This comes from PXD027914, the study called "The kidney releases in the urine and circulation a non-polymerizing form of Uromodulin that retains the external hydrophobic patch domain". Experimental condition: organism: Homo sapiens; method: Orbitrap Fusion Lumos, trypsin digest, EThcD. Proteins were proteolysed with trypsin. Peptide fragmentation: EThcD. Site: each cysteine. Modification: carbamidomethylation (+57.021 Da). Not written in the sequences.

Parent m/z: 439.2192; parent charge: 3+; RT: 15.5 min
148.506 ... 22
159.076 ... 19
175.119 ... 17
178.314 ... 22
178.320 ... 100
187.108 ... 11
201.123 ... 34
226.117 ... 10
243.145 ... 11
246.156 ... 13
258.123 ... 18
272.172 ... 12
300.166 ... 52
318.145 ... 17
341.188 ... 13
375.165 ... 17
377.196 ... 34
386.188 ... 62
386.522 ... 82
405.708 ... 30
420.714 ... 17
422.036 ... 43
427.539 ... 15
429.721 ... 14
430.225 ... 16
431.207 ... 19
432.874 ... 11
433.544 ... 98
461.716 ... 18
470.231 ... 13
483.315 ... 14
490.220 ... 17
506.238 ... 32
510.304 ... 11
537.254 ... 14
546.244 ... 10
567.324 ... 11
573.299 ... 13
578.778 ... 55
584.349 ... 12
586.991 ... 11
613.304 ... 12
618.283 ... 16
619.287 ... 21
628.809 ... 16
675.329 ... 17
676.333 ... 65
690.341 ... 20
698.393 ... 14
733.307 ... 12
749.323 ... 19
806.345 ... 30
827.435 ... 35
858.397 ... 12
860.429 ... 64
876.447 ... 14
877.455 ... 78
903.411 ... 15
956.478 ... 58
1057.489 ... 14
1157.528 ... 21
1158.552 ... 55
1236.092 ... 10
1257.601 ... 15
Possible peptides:
#1 NKGPLGNEEMAR (confidence 99%)
PTMs: none
Calculated monoisotopic mass: 1314.6350 Da
Bond coverage: 10 of 11
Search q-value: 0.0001
Measured neutral mass: 1314.636 Da
Peak identities:
175.119 → y(1)
226.117 → b(2)-NH3
243.145 → b(2)
246.156 → y(2)
272.172 → a(3)
300.166 → b(3)
318.145 → y(5)(2+)
341.188 → b(7)(2+)
375.165 → y(6)(2+)
377.196 → y(3)
405.708 → b(8)(2+)
433.544 → p-NH3(3+)
461.716 → b(9)-NH3(2+)
470.231 → b(9)(2+)
490.220 → z(4)
506.238 → y(4)
510.304 → b(5)
537.254 → y(10)(2+)
567.324 → b(6)
584.349 → c(6)
698.393 → c(7)
733.307 → z(6)
749.323 → y(6)
806.345 → y(7)
827.435 → c(8)
903.411 → z(8)
956.478 → c(9)
1057.489 → z(10)
1158.552 → c(11)